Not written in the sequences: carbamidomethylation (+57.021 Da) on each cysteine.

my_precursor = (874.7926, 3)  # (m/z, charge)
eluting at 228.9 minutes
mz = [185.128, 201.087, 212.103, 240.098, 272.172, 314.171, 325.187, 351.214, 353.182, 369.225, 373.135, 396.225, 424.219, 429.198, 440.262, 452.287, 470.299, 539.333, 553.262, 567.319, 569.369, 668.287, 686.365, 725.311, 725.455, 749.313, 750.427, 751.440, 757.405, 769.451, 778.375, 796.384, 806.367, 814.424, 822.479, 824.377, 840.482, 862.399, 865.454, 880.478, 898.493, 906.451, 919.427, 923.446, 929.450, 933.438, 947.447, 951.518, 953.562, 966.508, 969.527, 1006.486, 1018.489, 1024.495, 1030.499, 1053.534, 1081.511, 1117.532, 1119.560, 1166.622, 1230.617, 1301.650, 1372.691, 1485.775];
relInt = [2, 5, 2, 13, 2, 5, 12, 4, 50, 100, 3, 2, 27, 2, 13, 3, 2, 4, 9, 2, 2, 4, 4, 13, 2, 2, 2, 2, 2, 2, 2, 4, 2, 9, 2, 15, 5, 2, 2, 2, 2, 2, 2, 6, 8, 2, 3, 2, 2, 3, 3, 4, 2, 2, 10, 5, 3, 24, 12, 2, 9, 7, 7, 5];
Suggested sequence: [-17.0265]-QQLAEDGVVTILAAISTDGAM[+15.9949]VAPPR (prob. 90%)
Mods: cyclisation to pyroglutamate on the N-terminus and oxidation on M21; Formula: C113H188N30O39S; Calculated mass: 2621.3371 Da; Precursor error: +7.2 ppm; Intensity explained: 89%; Bonds covered: 23 of 25; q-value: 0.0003; Order taken from the database: Q1-Q2, P25-R26
Assigned peaks: 185.128 internal LA, 201.087 internal AE, 212.103 a2+, 240.098 b2+, 272.172 y2+, 314.171 internal LAE, 325.187 a3+, 351.214 y3-H2O+, 353.182 b3+, 369.225 y3+, 373.135 internal AEDG, 396.225 a4+, 424.219 b4+, 429.198 internal LAED, 440.262 y4+, 539.333 y5+, 553.262 b5+, 668.287 b6+, 686.365 y6+, 725.311 b7+, 750.427 y8-CH4SO+, 757.405 y7+, 796.384 a8+, 806.367 b8-H2O+, 814.424 y8+, 824.377 b8+, 865.454 y9-CH4SO+, 923.446 b9+, 929.450 y9+, 969.527 y20-NH3++, 1006.486 b10-H2O+, 1024.495 b10+, 1030.499 y10+, 1053.534 y11-CH4SO+, 1117.532 y11+, 1119.560 b11-H2O+, 1166.622 y12-CH4SO+, 1230.617 y12+, 1301.650 y13+, 1372.691 y14+, 1485.775 y15+

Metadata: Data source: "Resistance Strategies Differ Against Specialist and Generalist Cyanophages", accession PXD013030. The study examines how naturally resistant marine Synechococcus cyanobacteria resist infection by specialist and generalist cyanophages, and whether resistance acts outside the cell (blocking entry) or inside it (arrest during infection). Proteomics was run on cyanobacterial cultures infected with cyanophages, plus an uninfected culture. The sample: organism: Synechococcus; treatment: cyanophage infection. Proteins were digested with trypsin. Acquired on Q Exactive with HCD.